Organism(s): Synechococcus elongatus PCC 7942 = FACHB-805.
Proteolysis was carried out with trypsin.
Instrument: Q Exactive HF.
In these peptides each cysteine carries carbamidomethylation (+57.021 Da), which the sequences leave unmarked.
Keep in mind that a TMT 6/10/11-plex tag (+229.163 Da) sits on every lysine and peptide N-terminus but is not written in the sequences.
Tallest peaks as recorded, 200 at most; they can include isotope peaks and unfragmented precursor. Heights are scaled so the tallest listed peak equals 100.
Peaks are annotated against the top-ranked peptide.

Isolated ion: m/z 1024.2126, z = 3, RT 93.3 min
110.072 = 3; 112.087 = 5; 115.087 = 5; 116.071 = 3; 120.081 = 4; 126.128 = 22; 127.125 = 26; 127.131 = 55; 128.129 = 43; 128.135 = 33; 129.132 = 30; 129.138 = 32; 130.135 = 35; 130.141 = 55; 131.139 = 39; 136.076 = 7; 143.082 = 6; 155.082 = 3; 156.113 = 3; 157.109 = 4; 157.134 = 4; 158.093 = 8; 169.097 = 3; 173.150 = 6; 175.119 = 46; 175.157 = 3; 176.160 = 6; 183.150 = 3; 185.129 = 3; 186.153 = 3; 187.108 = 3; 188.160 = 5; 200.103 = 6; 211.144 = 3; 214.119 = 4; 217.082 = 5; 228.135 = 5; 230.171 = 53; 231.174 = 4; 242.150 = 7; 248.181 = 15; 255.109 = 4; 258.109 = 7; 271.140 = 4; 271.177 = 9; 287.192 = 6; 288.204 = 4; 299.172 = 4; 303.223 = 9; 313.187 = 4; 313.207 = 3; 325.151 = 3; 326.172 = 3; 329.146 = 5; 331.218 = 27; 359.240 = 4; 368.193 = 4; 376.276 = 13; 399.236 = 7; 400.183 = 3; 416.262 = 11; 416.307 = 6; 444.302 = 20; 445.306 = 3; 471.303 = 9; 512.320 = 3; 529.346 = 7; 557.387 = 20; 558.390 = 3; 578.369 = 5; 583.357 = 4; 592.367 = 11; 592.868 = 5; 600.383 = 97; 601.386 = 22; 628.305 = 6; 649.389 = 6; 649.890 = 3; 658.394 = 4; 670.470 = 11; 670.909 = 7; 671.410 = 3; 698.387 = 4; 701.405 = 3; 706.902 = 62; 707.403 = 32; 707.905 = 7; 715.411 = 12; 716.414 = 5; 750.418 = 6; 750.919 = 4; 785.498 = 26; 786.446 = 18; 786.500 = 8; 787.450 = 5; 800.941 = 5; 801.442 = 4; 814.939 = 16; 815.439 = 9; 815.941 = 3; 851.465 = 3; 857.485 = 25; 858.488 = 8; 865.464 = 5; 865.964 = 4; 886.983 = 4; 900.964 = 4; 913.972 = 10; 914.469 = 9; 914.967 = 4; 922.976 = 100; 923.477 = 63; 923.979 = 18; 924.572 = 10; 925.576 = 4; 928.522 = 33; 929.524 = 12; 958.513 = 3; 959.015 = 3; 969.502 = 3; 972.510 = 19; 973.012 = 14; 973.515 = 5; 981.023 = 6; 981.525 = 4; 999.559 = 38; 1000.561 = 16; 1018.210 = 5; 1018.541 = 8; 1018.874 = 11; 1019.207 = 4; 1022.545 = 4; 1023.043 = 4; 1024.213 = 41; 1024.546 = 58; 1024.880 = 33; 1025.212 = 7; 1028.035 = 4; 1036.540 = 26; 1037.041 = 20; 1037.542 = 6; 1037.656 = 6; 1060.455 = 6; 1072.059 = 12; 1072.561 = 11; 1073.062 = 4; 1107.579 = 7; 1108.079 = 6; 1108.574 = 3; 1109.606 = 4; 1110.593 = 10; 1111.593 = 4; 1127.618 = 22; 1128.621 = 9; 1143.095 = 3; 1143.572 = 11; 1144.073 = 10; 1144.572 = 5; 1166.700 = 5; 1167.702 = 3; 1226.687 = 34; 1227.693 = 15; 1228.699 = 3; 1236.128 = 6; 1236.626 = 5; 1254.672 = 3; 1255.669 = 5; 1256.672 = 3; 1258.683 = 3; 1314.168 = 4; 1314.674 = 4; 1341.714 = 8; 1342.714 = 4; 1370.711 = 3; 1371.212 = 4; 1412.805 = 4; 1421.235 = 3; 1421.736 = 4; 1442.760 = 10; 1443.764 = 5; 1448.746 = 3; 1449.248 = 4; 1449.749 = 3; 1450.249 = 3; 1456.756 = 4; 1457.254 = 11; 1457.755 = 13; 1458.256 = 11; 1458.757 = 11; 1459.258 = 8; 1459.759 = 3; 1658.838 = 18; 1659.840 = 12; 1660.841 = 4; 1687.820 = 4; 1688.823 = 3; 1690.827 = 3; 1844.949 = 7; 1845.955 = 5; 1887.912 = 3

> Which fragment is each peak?
y(1) +R (175.119), y(2) +L (288.204), y(3) +A (359.240), y(4) +G (416.262), y(5) +L (529.346), y(6) +A (600.383), y(7) +D (715.411), y(8) +A (786.446), y(9) +A (857.485), y(10) +A (928.522), y(11) +A (999.559), y(12) +Q (1127.618), y(13) +V (1226.687), y(14) +D (1341.714), y(15) +T (1442.760), y(17) +SE (1658.838), y(19) +ND (1887.912), y(22)²⁺ +RLE (1143.572), y(25)²⁺ +LLD (1314.168), y(26)²⁺ +I (1370.711), b(1) +T (331.218), b(2) +I (444.302), b(3) +L (557.387), b(4) +L (670.470), b(5) +D (785.498), b(6)²⁺ +R (471.303), b(8)²⁺ +LE (592.367), b(9)²⁺ +N (649.389), b(10) +D (1412.805), b(10)²⁺ (706.902), b(11)²⁺ +S (750.418), b(12)²⁺ +E (814.939), b(13)²⁺ +T (865.464), b(14) +D (1844.949), b(14)²⁺ (922.976), b(15)²⁺ +V (972.510), b(16)²⁺ +Q (1036.540), b(17)²⁺ +A (1072.059), b(18)²⁺ +A (1107.579), b(19)²⁺ +A (1143.095), b(21)²⁺ +AD (1236.128), y(1)-H2O (157.109), y(1)-NH3 (158.093), y(2)-NH3 (271.177), y(4)-NH3 (399.236), y(5)-NH3 (512.320), y(6)-NH3 (583.357), y(7)-NH3 (698.387), y(12)-H2O (1109.606), y(12)-NH3 (1110.593), b(6)-NH3 (924.572), b(7)-NH3 (1037.656), b(8)-NH3 (1166.700), b(14)-H2O²⁺ (913.972), b(16)-NH3²⁺ (1028.035), a(1) (303.223), a(2) (416.307), precursor-H2O³⁺ (1018.210), precursor³⁺ (1024.213), internal AA-CO (115.087), internal AA (143.082), internal AL-CO (157.134), internal AL (185.129), internal QA (200.103), internal AAA (214.119), internal SE (217.082), internal VQ (228.135), internal ALG (242.150), internal AAD (258.109), internal QAA (271.140), internal VQA (299.172), internal ALGA (313.187), internal AAAD (329.146), imm(R-NH3) (112.087), intact tag (230.171), reporter ion (126.128), reporter ion (127.125), reporter ion (127.131), reporter ion (128.129), reporter ion (128.135), reporter ion (129.132), reporter ion (129.138), reporter ion (130.135), reporter ion (130.141), reporter ion (131.139), intact tag iso1 (231.174), b(2) iso1 (445.306), b(3) iso1 (558.390), b(8)²⁺ iso1 (592.868), y(6) iso1 (601.386), b(9)²⁺ iso1 (649.890), b(10)²⁺ iso1 (707.403), b(10)²⁺ iso2 (707.905), y(7) iso1 (716.414), b(11)²⁺ iso1 (750.919), b(5) iso1 (786.500), y(8) iso1 (787.450), b(12)²⁺ iso1 (815.439), b(12)²⁺ iso2 (815.941), y(9) iso1 (858.488), b(13)²⁺ iso1 (865.964), b(14)-H2O²⁺ iso1 (914.469), b(14)-H2O²⁺ iso2 (914.967), b(14)²⁺ iso1 (923.477), b(14)²⁺ iso2 (923.979), b(6)-NH3 iso1 (925.576), y(10) iso1 (929.524), b(15)²⁺ iso1 (973.012), b(15)²⁺ iso2 (973.515), y(11) iso1 (1000.561), precursor-H2O³⁺ iso1 (1018.541), precursor-H2O³⁺ iso2 (1018.874), precursor-H2O³⁺ iso3 (1019.207), precursor³⁺ iso1 (1024.546), precursor³⁺ iso2 (1024.880), precursor³⁺ iso3 (1025.212), b(16)²⁺ iso1 (1037.041), b(16)²⁺ iso2 (1037.542), b(17)²⁺ iso1 (1072.561), b(17)²⁺ iso2 (1073.062), b(18)²⁺ iso1 (1108.079), b(18)²⁺ iso2 (1108.574), y(12)-NH3 iso1 (1111.593), y(12) iso1 (1128.621), y(22)²⁺ iso1 (1144.073), y(22)²⁺ iso2 (1144.572), b(8)-NH3 iso1 (1167.702), y(13) iso1 (1227.693), y(13) iso2 (1228.699), b(21)²⁺ iso1 (1236.626), y(25)²⁺ iso1 (1314.674), y(14) iso1 (1342.714), y(26)²⁺ iso1 (1371.212), y(15) iso1 (1443.764), y(17) iso1 (1659.840), y(17) iso2 (1660.841), b(14) iso1 (1845.955)

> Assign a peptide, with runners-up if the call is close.
TILLDRLENDSETDVQAAAADALGALR
Match confidence: very high

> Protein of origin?
PBS lyase HEAT-like repeat (nblB, Q9Z3G5), residues 69 to 95; the same sequence is also encoded elsewhere (other genes: 1).

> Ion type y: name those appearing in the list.
y1, y2, y3, y4, y5, y6, y7, y8, y9, y10, y11, y12, y13, y14, y15, y17, y19, y22, y25 and y26.